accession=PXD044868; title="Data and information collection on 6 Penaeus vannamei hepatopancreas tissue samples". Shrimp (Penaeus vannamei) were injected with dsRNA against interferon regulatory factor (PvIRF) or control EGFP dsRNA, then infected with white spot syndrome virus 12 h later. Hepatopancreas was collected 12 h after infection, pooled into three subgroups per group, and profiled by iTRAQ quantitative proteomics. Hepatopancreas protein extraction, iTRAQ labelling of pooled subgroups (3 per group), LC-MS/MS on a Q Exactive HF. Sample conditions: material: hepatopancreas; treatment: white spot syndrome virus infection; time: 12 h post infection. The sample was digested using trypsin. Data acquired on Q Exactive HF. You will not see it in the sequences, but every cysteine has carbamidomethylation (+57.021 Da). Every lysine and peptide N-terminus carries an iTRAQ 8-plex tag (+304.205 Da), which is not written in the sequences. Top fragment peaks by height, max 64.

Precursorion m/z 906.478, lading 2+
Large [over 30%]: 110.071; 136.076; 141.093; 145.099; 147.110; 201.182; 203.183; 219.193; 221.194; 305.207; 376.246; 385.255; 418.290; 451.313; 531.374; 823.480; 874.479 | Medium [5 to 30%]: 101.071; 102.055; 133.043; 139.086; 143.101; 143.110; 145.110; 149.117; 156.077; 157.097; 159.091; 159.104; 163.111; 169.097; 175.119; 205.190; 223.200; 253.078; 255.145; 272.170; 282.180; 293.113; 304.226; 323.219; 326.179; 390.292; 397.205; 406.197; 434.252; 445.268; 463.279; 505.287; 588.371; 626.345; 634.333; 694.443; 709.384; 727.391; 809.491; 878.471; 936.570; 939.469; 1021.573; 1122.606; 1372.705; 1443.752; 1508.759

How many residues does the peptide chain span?
A total of 13 residues.

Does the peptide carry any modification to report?
Yes, namely oxidation on M9.

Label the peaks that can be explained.
136.076 Y immonium | 175.119 y1 | 255.145 y2-NH3 | 272.170 y2 | 376.246 b1 | 385.255 y3 | 445.268 b2-H2O | 463.279 b2 | 626.345 b3 | 709.384 b4-H2O | 727.391 b4 | 809.491 y7-CH4SO | 874.479 precursor-CH4SO²⁺ | 939.469 b6 | 1122.606 y10-CH4SO | 1372.705 y12-CH4SO

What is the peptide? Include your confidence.
ASYTPDLLM[Oxidation]DLPR
Match confidence: 99%
Alternatives: none

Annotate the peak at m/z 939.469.
The ion observed at m/z 939.469 is b6. It represents the first 6 residues (ASYTPD), charge 1+.

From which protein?
Amino acid transporter (C7M84_015569, A0A3R7M3R7), residues 242 to 254 (not unique: other genes encoding it, 1).

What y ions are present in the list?
y1, y2 and y3.

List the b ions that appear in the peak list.
b1, b2, b3, b4 and b6.